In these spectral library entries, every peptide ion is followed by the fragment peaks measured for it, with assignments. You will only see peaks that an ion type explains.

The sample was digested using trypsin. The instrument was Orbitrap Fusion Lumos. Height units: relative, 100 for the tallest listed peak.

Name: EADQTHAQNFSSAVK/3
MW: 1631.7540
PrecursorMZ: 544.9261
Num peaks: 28
101.071 3 imm Q
102.055 4 a1
110.071 4 imm H
120.081 15 imm F
129.102 20 y1-H2O
130.086 8 y1-NH3
147.113 21 y1
173.092 8 a2
183.076 12 b2-H2O
246.181 7 y2
298.103 8 b3-H2O
315.129 5 internal ADQ
317.218 100 y3
404.250 10 y4
491.283 23 y5
638.354 10 y6
664.261 3 b6-H2O
708.333 3 y13-NH3^2
708.828 4 y13-NH3^2 isotope
735.309 3 b7-H2O
752.388 11 y7
863.365 6 b8-H2O
880.459 4 y8
951.496 12 y9
977.404 6 b9-H2O
1189.599 12 y11
1300.630 13 y12-NH3
1432.675 13 y13
Conf.: high

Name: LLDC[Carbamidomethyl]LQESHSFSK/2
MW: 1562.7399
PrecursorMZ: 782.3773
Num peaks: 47
102.055 4 imm E
110.071 15 imm H
129.102 15 y1-H2O
130.086 9 y1-NH3
133.042 9 imm C(cam)
147.112 14 y1
199.180 100 a2
201.123 7 internal LD-CO
216.134 3 y2-H2O
225.098 9 internal SH
227.175 40 b2
229.118 8 internal LD
234.145 28 y2
246.125 12 internal C[Carbamidomethyl]L-CO
248.070 7 internal DC[Carbamidomethyl]-CO
274.119 11 internal C[Carbamidomethyl]L
276.064 39 internal DC[Carbamidomethyl]
312.130 5 internal SHS
342.201 28 b3
381.208 17 y3
389.148 30 internal LDC[Carbamidomethyl]
402.179 5 internal C[Carbamidomethyl]LQ
450.235 4 y4-H2O
459.197 8 internal SHSF
468.244 40 y4
474.238 6 a4
502.234 15 b4
517.206 5 internal DC[Carbamidomethyl]LQ
605.302 31 y5
660.783 3 y11-NH3^2
674.322 7 y6-H2O
692.335 52 y6
803.359 12 y7-H2O
804.348 3 y7-NH3
821.377 52 y7
931.424 15 y8-H2O
932.410 48 y8-NH3
949.435 58 y8
1044.509 8 y9-H2O
1062.520 50 y9
1183.548 3 b10
1204.537 11 y10-H2O
1222.548 43 y10
1319.566 11 y11-H2O
1320.553 7 y11-NH3
1337.574 91 y11
1450.670 16 y12
Conf.: high